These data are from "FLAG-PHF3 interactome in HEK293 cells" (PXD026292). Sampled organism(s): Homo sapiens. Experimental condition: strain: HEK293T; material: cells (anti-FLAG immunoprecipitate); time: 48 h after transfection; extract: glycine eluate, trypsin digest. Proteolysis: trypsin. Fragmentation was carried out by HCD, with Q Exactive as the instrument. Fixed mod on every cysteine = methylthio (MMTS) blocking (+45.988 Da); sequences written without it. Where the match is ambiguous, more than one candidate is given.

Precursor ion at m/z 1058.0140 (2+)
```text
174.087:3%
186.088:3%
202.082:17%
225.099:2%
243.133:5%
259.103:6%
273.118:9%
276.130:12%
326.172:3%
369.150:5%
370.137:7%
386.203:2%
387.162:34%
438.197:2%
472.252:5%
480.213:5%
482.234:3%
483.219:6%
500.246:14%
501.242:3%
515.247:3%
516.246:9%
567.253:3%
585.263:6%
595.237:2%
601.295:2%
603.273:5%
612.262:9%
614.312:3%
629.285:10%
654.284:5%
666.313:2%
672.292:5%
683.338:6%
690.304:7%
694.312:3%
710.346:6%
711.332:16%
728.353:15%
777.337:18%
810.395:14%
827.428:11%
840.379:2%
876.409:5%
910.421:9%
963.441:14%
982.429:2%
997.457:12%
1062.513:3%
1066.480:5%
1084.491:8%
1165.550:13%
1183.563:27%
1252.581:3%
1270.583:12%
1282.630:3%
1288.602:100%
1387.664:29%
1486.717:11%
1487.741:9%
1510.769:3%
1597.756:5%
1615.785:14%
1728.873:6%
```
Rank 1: NSGQIEVVPEVSVSSSHSSVS, high, 99%
PTMs: none; Elemental formula: C87H143N25O36; Theoretical neutral mass: 2114.0128 Da; Precursor error: +0.3 ppm; Matched intensity: 76%; Bond coverage: 14 of 20; Protein's organism: Homo sapiens; Observed mass: 2114.013 Da; Residues whose order the peaks leave open: N1-S2, P9-E10, H17-S21
Assigned peaks:
m/z 174.087: a2
m/z 186.088: int GQ
m/z 202.082: b2
m/z 225.099: int SH
m/z 243.133: int IE
m/z 259.103: b3
m/z 273.118: int SGQ
m/z 326.172: int VPE
m/z 369.150: b4-H2O
m/z 370.137: b4-NH3
m/z 386.203: int SGQI
m/z 387.162: b4
m/z 472.252: a5
m/z 482.234: b5-H2O
m/z 483.219: b5-NH3
m/z 500.246: b5
m/z 516.246: y5
m/z 585.263: y6-H2O
m/z 601.295: a6
m/z 603.273: y6
m/z 612.262: b6-NH3
m/z 629.285: b6
m/z 672.292: y7-H2O
m/z 690.304: y7
m/z 710.346: b7-H2O
m/z 711.332: b7-NH3
m/z 728.353: b7
m/z 777.337: y8
m/z 810.395: b8-NH3
m/z 827.428: b8
m/z 876.409: y9
m/z 963.441: y10
m/z 1062.513: y11
m/z 1270.583: y13-H2O
m/z 1288.602: y13
m/z 1387.664: y14
m/z 1486.717: y15
m/z 1597.756: y16-H2O
m/z 1615.785: y16
m/z 1728.873: y17